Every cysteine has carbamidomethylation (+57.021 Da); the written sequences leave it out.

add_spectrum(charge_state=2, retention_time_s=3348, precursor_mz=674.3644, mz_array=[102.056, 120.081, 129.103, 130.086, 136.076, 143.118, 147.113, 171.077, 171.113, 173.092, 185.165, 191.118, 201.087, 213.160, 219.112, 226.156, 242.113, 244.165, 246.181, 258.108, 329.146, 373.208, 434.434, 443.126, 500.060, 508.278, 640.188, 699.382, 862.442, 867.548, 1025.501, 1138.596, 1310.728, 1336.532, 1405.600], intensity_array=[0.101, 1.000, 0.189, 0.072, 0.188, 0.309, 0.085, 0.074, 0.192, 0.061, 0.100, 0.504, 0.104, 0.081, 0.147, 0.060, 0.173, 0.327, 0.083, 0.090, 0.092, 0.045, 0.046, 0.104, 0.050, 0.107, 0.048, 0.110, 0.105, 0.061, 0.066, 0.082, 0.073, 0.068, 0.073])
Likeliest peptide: VAEGAEALVFDVK (confidence 0.90)
Theoretical neutral mass: 1346.7082 Da; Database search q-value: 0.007; From protein: thymidine phosphorylase (HMPREF9195_00542, A0AA87TFQ6); Location: 194-206; Observed mass: 1346.714 Da
Annotation: imm E = 102.056, imm F = 120.081, y1-H2O = 129.103, y1-NH3 = 130.086, a2 = 143.118, y1 = 147.113, b2 = 171.113, y2 = 246.181, internal-AEG = 258.108, internal-AEGA = 329.146, y4 = 508.278

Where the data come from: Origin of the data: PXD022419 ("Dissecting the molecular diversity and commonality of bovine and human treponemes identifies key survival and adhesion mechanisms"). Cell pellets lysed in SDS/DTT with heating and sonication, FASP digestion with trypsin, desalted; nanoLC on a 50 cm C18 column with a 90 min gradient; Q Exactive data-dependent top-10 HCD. Experimental condition: material: cell pellet. Enzyme: trypsin. Measurements were performed with Q Exactive as the instrument.